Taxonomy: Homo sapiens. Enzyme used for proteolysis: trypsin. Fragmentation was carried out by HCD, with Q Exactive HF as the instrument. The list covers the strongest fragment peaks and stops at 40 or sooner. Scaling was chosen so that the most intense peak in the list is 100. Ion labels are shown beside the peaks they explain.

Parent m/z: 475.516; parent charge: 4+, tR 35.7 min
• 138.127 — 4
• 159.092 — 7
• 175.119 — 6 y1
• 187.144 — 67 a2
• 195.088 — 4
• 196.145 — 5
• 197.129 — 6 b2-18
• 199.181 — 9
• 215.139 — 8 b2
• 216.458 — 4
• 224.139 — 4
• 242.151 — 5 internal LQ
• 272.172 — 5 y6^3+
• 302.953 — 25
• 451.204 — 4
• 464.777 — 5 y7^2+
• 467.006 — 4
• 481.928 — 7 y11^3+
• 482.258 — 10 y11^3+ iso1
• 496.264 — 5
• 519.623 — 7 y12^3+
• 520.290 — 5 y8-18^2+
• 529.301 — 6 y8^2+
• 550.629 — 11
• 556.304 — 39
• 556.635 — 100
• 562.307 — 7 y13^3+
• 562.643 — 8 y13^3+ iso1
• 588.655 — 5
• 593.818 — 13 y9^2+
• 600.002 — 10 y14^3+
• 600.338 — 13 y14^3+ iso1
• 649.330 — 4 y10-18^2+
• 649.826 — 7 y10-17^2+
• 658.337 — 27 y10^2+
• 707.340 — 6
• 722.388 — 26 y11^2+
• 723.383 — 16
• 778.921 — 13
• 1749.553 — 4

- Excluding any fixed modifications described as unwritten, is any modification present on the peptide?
  No, there is none to report.

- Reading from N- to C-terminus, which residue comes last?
  Arginine (R)

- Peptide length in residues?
  Residues: 15.

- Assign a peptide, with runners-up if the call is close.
  TLQLKEEENKRLNQR
Reliability: very high, 99%

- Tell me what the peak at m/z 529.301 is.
  m/z 529.301 = y8^2+; the last 8 residues (ENKRLNQR), charge 2+.

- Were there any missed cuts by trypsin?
  Total missed: 3 (after K5, K10 and R11).